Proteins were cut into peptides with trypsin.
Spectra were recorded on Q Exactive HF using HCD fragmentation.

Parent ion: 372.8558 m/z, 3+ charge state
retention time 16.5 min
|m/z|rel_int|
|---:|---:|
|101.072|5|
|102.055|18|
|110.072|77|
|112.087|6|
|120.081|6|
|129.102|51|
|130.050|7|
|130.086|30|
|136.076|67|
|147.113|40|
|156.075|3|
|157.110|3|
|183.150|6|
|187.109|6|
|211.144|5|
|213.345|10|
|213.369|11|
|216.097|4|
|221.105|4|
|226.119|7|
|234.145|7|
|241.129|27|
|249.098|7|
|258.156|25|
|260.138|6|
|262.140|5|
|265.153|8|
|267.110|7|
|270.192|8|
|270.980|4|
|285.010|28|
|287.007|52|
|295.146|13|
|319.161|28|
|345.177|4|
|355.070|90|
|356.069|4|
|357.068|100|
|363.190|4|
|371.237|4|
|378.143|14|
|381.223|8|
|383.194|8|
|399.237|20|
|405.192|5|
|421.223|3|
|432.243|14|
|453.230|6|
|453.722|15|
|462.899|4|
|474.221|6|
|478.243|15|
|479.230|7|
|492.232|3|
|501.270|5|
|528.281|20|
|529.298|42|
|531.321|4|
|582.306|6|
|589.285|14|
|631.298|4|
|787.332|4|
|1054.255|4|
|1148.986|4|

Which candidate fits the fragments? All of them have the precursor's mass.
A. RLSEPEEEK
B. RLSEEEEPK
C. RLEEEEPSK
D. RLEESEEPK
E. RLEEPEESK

Answer: E

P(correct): 99%
Annotation:
m/z 129.102: y1-H2O
m/z 147.113: y1
m/z 130.086: y1-NH3
m/z 399.237: b3
m/z 528.281: b4
m/z 102.055: imm(E)
m/z 589.285: y5
m/z 295.146: y5^2
m/z 270.192: b2
m/z 381.223: b3-H2O
m/z 234.145: y2
m/z 474.221: y4-H2O
m/z 112.087: imm(R-NH3)
m/z 363.190: y3
m/z 345.177: y3-H2O
m/z 371.237: a3
m/z 492.232: y4